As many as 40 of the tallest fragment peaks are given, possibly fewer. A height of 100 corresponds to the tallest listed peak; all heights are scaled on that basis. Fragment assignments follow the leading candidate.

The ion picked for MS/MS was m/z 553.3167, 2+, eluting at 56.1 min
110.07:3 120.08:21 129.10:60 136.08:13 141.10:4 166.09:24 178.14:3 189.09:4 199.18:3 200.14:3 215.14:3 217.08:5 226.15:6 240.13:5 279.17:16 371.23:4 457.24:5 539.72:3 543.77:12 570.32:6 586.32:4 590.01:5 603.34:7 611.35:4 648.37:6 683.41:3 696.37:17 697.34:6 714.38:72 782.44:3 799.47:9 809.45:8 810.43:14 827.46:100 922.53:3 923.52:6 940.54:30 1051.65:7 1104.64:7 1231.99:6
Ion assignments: 166.09 is y1; 279.17 is y2; 371.23 is b3; 586.32 is b5; 714.38 is b6; 827.46 is b7; 940.54 is b8; 603.34 is y5-H2O; 240.13 is b2-H2O; 696.37 is b6-H2O; 809.45 is b7-H2O; 810.43 is b7-NH3; 922.53 is b8-H2O; 923.52 is b8-NH3; 799.47 is a7; 457.24 is INTQ internal; 120.08 is immonium F
Match: KEINTQILF - very high, 99%
Modified residues: none
Error: +0.8 ppm
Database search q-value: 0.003
From protein: Testis-expressed protein 30 (TEX30, Q5JUR7)
Organism: Homo sapiens
Observed mass: 1104.619 Da
Order not fixed by the main ion series: K1-I3, N4-T5

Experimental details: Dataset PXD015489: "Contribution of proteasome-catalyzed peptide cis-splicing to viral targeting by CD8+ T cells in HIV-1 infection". Sample source (organism): Homo sapiens. Recorded for this sample: strain: C8166; material: T cell line cells; treatment: uninfected; extract: HLA class I-bound peptides (W6/32 immunoprecipitation). Keep in mind that nobody digested this sample with a protease before measuring it. Spectra were acquired on Orbitrap Fusion Lumos.